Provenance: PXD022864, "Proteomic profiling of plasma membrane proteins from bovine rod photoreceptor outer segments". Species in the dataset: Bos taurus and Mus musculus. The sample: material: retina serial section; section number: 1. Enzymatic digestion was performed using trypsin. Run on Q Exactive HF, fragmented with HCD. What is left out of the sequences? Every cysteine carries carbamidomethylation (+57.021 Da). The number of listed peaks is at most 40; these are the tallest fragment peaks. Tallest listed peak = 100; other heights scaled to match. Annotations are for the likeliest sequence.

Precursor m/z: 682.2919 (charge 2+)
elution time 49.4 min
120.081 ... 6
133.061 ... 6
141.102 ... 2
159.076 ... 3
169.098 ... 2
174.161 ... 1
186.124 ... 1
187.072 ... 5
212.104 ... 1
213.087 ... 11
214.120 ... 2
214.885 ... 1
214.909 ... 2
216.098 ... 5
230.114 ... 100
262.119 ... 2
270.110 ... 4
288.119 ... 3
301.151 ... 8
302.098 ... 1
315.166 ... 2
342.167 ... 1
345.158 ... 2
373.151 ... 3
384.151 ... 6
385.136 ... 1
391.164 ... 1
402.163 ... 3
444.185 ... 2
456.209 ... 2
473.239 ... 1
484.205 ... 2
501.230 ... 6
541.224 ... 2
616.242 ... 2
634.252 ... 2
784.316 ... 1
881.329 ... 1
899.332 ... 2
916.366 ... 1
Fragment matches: Imm-F at 120.081; y1 at 133.061; internal AP-28 at 141.102; a2 at 159.076; internal AP at 169.098; internal NV-28 at 186.124; b2 at 187.072; y2-18 at 212.104; y2-17 at 213.087; internal NV at 214.120; internal TN at 216.098; y2 at 230.114; internal GGF at 262.119; b3-18 at 270.110; b3 at 288.119; y3 at 301.151; internal GDE at 302.098; internal TNV at 315.166; b4-18 at 384.151; b4-17 at 385.136; internal EGGF at 391.164; b4 at 402.163; a5 at 473.239; b5-17 at 484.205; b5 at 501.230; b6-17 at 541.224; b8-18 at 784.316; b10-17 at 899.332; b10 at 916.366
First choice: DATNVGDEGGFAPN (secure, 99%)
Modifications: none
Theoretical neutral mass: 1362.5688 Da
Mass error: +0.3 ppm
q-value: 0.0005